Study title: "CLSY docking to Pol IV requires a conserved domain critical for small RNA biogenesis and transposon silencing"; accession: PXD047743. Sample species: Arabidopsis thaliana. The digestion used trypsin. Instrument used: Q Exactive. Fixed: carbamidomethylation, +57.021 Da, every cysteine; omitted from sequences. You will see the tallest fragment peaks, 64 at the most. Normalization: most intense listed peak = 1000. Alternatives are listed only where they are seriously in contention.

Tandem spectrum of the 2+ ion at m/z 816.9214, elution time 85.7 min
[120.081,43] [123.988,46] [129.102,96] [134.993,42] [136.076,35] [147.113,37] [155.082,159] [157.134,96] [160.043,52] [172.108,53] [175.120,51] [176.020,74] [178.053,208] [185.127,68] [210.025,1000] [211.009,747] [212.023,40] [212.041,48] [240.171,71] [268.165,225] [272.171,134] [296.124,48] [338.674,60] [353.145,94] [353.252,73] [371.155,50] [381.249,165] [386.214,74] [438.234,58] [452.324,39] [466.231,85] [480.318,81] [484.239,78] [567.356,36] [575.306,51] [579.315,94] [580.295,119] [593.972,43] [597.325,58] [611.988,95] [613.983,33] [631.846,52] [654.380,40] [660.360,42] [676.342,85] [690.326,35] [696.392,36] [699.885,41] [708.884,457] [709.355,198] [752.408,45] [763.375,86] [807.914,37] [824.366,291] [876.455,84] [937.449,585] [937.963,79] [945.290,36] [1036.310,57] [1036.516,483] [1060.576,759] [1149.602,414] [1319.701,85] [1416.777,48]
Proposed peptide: ESPGLLVLDEGHNPR, firm, 99%
Mods: none
Explained intensity: 47%
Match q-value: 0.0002
Observed mass: 1631.828 Da
Fragment annotation:
[120.081,43](?) [123.988,46](?) [129.102,96](?) [134.993,42](?) [136.076,35](?) [147.113,37](?) [155.082,159](int. PG) [157.134,96](?) [160.043,52](?) [172.108,53](?) [175.120,51](y1) [176.020,74](?) [178.053,208](?) [185.127,68](?) [210.025,1000](?) [211.009,747](?) [212.023,40](?) [212.041,48](?) [240.171,71](?) [268.165,225](int. PGL) [272.171,134](y2) [296.124,48](b3-18) [338.674,60](?) [353.145,94](b4-18) [353.252,73](?) [371.155,50](b4) [381.249,165](int. PGLL) [386.214,74](y3) [438.234,58](?) [452.324,39](?) [466.231,85](b5-18) [480.318,81](int. PGLLV) [484.239,78](b5) [567.356,36](?) [575.306,51](y10(2+)) [579.315,94](b6-18) [580.295,119](y5) [593.972,43](?) [597.325,58](b6) [611.988,95](?) [613.983,33](?) [631.846,52](y11(2+)) [654.380,40](?) [660.360,42](y12(2+)) [676.342,85](?) [690.326,35](?) [696.392,36](b7) [699.885,41](y13-18(2+)) [708.884,457](y13(2+)) [709.355,198](?) [752.408,45](y14(2+)) [763.375,86](?) [807.914,37](p-18(2+)) [824.366,291](y7) [876.455,84](?) [937.449,585](y8) [937.963,79](?) [945.290,36](?) [1036.310,57](?) [1036.516,483](y9) [1060.576,759](?) [1149.602,414](y10) [1319.701,85](y12) [1416.777,48](?)